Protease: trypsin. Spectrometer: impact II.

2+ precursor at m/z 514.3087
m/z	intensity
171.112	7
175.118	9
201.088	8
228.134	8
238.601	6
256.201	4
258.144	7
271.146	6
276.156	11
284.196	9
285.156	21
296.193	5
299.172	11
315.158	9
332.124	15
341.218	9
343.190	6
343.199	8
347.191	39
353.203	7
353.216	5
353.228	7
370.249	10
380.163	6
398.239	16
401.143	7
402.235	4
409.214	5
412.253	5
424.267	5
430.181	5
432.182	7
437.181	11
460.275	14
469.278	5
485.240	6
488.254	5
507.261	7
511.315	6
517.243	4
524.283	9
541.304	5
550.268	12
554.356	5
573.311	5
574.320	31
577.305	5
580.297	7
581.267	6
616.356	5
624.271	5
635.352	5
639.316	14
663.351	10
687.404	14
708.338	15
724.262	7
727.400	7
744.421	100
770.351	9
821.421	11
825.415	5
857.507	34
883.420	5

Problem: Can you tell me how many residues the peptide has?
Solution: Its length is 10 residues.

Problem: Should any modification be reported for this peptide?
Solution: No.

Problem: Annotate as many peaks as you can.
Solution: 171.112 [b2], 201.088 [int(AE)], 228.134 [int(IN)], 256.201 [a3], 258.144 [y2-H2O], 276.156 [y2], 284.196 [b3], 285.156 [int(GIN)], 299.172 [int(NIA)], 341.218 [b4], 347.191 [y3], 398.239 [int(LGIN)], 412.253 [int(INIA)], 460.275 [y4], 574.320 [y5], 687.404 [y6], 727.400 [y7-NH3], 744.421 [y7], 857.507 [y8]

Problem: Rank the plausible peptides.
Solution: GLLGINIAEK - almost certain

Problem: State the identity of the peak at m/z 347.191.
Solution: m/z 347.191: y3, the last 3 residues (AEK), charge 1+.

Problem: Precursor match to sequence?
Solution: From the calculated m/z, 514.3109, an error of -4.4 ppm follows.

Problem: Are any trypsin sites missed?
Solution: Missed cleavages: none.